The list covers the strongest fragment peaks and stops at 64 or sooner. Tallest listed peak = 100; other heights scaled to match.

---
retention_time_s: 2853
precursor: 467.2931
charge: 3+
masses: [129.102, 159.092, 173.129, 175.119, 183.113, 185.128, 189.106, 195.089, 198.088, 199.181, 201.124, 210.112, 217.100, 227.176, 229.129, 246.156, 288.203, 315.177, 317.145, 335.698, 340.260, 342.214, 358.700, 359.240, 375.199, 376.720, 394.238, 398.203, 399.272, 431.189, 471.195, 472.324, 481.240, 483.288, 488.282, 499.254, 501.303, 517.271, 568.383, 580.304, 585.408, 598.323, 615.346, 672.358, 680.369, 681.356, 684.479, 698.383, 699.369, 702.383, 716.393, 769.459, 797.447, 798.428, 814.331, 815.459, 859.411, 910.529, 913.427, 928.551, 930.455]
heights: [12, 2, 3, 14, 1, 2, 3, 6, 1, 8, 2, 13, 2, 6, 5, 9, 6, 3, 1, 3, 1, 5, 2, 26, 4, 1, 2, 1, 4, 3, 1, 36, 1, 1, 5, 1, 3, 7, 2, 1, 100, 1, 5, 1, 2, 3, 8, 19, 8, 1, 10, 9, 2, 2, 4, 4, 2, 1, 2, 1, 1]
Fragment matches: 173.129 internal SL-CO; 175.119 y1; 183.113 b2-NH3; 185.128 internal LA; 199.181 internal LI-CO; 201.124 internal SL; 227.176 internal LI; 229.129 y2-NH3; 246.156 y2; 317.145 internal TNT; 340.260 internal LIL; 342.214 y3-NH3; 358.700 b7 2+; 359.240 y3; 472.324 y4; 483.288 b5-H2O; 501.303 b5; 568.383 y5-NH3; 585.408 y5; 598.323 b6-NH3; 615.346 b6; 684.479 y6; 698.383 b7-H2O; 699.369 b7-NH3; 716.393 b7; 797.447 b8-H2O; 798.428 b8-NH3; 815.459 b8; 910.529 b9-H2O; 928.551 b9
Putative IDs:
- AKSLTNTVLILAR [98%]
Modifications: none
Calculated mass: 1398.8558 Da
Error: +1.2 ppm
Intensity explained: 73%
Cleavages seen: 8 of 12
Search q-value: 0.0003
Protein: Extracellular serine-rich protein (SMACR_08770, A0A8S8ZLK9)
Measured neutral mass: 1398.857 Da
Order not fixed by the main ion series: A1-T5

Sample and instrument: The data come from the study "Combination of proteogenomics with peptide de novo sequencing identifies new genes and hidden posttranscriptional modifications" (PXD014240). The sample was sourced from Sordaria macrospora. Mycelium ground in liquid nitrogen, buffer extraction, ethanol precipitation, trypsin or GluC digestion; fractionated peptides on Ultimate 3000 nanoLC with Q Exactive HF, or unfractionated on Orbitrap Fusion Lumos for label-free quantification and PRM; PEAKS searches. Sample conditions: strain: R19027 (wild type); genotype: wild type; genome: PRJNA391581; material: mycelium; time: 7 days; medium: BMM liquid medium; method: trypsin digestion, pH 8. The proteins underwent trypsin digestion.